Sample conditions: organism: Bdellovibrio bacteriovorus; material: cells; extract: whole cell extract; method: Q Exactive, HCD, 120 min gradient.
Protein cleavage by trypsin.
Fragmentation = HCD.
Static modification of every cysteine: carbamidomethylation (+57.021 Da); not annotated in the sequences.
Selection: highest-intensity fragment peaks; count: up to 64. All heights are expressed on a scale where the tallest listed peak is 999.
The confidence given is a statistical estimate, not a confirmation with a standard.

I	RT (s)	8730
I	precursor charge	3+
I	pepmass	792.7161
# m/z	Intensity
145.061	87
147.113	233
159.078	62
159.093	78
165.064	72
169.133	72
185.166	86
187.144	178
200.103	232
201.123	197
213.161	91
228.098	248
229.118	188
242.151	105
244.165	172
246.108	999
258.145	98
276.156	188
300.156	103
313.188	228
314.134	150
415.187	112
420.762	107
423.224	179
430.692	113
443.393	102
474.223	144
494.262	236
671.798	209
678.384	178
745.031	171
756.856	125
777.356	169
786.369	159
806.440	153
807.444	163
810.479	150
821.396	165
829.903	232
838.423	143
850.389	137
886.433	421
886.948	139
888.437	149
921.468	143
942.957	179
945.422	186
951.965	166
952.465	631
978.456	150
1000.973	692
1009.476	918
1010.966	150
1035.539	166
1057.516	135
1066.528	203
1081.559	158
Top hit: SGTIDMISTLGLDLDQALAFEK with a calcium ion in place of two protons (+37.947 Da) (unlocalised)
P(correct): 90%
Observed mass: 2375.126 Da
Fragment matches: b3 = 246.108; y18++ = 1009.476; y18-NH3++ = 1000.973; b3-H2O = 228.098; y4 = 494.262; y1 = 147.113; internal QA = 200.103; y15++ = 829.903; internal QAL = 313.188; internal IS = 201.123; y2 = 276.156; internal ID = 229.118; y17-H2O++ = 942.957; y3 = 423.224; y6 = 678.384; y17++ = 951.965; y15-NH3++ = 821.396; y7 = 806.440; b5 = 474.223; y8 = 921.468; y2-H2O = 258.145; b2 = 145.061; internal GT = 159.078